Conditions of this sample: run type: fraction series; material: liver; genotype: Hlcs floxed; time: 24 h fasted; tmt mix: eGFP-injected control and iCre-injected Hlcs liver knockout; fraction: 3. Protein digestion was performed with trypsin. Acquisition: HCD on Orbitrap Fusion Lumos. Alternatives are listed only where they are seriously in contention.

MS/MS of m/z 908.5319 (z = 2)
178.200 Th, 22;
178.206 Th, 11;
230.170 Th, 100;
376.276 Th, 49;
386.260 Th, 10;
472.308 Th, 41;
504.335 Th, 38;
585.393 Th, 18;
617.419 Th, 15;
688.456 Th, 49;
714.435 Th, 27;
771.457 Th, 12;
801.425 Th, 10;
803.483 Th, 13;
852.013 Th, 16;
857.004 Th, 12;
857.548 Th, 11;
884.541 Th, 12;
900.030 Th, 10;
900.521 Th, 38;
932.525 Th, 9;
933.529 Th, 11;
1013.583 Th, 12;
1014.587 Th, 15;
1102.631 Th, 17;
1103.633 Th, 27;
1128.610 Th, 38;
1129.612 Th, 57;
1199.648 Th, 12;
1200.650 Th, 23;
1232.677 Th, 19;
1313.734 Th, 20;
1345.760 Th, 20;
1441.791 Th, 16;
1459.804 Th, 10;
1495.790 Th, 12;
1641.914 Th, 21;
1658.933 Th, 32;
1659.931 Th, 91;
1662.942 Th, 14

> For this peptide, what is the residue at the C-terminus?
K, lysine.

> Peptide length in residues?
Residues: 12.

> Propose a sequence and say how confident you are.
NK[TMT6plex]LEGLEDALQK[TMT6plex] - 0.99

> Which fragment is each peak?
230.170 is cleaved tag, 376.276 is y1, 688.456 is y4, 472.308 is b2, 504.335 is y2, 1128.610 is b8, 714.435 is b4, 585.393 is b3, 1102.631 is y8, 617.419 is y3, 1014.587 is b7 13C, 803.483 is y5, 1013.583 is b7, 884.541 is b6, 1199.648 is b9, 771.457 is b5, 933.529 is y6 13C, 932.525 is y6

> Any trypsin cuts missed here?
Missed cleavage count: 1; located after K2.

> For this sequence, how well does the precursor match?
Against the calculated m/z of 908.5327, the error is -0.8 ppm.

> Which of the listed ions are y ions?
y1, y2, y3, y4, y5, y6 and y8.